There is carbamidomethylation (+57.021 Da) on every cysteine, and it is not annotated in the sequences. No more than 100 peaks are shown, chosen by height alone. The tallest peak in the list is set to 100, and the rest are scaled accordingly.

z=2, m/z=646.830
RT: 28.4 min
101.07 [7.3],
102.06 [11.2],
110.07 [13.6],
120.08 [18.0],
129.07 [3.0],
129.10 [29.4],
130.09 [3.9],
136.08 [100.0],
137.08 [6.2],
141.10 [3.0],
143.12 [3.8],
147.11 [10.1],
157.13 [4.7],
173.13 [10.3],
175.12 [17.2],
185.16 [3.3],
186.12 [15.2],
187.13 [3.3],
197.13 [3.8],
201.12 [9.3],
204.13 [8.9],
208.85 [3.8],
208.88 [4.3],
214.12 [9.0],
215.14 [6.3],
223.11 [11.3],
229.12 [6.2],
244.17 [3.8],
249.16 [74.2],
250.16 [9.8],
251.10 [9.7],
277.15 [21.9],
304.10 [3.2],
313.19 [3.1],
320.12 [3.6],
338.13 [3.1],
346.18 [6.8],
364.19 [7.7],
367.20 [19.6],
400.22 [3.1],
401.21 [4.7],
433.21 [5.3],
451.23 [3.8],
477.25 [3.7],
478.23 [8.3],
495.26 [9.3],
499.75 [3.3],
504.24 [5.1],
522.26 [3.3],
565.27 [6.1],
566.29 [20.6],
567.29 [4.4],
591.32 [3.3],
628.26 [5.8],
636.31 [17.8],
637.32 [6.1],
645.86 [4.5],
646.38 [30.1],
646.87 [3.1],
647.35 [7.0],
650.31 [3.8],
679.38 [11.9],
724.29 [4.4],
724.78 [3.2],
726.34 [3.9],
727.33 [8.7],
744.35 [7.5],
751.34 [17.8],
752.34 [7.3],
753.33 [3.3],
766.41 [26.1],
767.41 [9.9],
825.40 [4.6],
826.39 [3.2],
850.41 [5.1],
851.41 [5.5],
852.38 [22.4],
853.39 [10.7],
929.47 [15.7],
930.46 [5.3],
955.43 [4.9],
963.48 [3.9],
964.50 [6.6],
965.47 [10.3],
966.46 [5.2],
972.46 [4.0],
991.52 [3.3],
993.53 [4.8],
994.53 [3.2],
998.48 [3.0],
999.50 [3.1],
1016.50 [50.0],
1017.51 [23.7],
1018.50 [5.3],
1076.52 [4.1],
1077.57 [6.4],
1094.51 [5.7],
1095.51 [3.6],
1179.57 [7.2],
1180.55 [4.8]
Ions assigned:
147.11  y1
204.13  y2
367.20  y3
495.26  y4
566.29  y5
679.38  y6
766.41  y7
929.47  y8
1016.50  y9
1179.57  y10
277.15  b2
364.19  b3
129.10  y1-H2O
130.09  y1-NH3
186.12  y2-H2O
477.25  y4-H2O
478.23  y4-NH3
998.48  y9-H2O
499.75  y9-H2O^2+
346.18  b3-H2O
249.16  a2
173.13  internal SL-CO
201.12  internal SL
223.11  internal YS-CO
251.10  internal YS
313.19  internal LAQ
320.12  internal SYS-H2O
338.13  internal SYS
400.22  internal SLAQ
101.07  immonium Q
136.08  immonium Y
137.08  immonium Y isotope
187.13  y2-H2O isotope
250.16  a2 isotope
567.29  y5 isotope
767.41  y7 isotope
1017.51  y9 isotope
Best hit: LYSYSLAQYGK (prob. 0.99)
Modified residues: none | Chemical formula: C61H89N13O18 | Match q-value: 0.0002 | Precursor neutral mass: 1291.645 Da | Residues whose order the peaks leave open: none

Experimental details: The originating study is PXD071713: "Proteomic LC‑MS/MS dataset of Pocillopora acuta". organism=Pocillopora acuta. The digest was prepared with trypsin. MS/MS on Q Exactive HF, fragmentation by HCD.